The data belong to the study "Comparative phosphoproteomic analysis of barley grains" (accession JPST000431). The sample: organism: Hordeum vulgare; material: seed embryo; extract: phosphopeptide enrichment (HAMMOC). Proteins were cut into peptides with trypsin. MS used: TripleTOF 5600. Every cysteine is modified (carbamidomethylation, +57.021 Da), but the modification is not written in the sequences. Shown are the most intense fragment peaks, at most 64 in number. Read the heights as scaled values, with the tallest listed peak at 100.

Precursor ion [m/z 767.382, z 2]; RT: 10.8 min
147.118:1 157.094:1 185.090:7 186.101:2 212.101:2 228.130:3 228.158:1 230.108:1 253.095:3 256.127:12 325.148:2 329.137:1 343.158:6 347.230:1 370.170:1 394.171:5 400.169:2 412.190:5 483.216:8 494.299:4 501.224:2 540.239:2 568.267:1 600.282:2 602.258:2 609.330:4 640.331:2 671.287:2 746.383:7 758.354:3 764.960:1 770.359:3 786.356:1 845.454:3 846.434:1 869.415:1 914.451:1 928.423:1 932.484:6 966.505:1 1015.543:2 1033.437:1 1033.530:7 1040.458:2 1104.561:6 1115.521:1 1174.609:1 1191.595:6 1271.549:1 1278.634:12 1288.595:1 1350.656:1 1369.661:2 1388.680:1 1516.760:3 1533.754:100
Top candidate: [Acetyl]-AAASSATSVHDFTVK, probability 99%
Modified residues: acetylation on the N-terminus
Elemental formula: C66H104N18O24
Precursor neutral mass: 1532.749 Da
Order taken from the database: A1-A2, V14-K15
Ions assigned:
147.118 1 none
157.094 1 a2
185.090 7 b2
186.101 2 none
212.101 2 none
228.130 3 a3
228.158 1 none
230.108 1 none
253.095 3 internal HD
256.127 12 b3
325.148 2 b4-18
329.137 1 none
343.158 6 b4
347.230 1 y3
370.170 1 none
394.171 5 none
400.169 2 none
412.190 5 b5-18
483.216 8 b6-18
494.299 4 y4
501.224 2 b6
540.239 2 none
568.267 1 none
600.282 2 none
602.258 2 none
609.330 4 y5
640.331 2 none
671.287 2 b8-18
746.383 7 y6
758.354 3 none
764.960 1 none
770.359 3 b9-18
786.356 1 none
845.454 3 y7
846.434 1 none
869.415 1 none
914.451 1 none
928.423 1 none
932.484 6 y8
966.505 1 none
1015.543 2 none
1033.437 1 none
1033.530 7 y9
1040.458 2 b11
1104.561 6 y10
1115.521 1 none
1174.609 1 none
1191.595 6 y11
1271.549 1 none
1278.634 12 y12
1288.595 1 b13
1350.656 1 none
1369.661 2 b14-18
1388.680 1 none
1516.760 3 none
1533.754 100 prec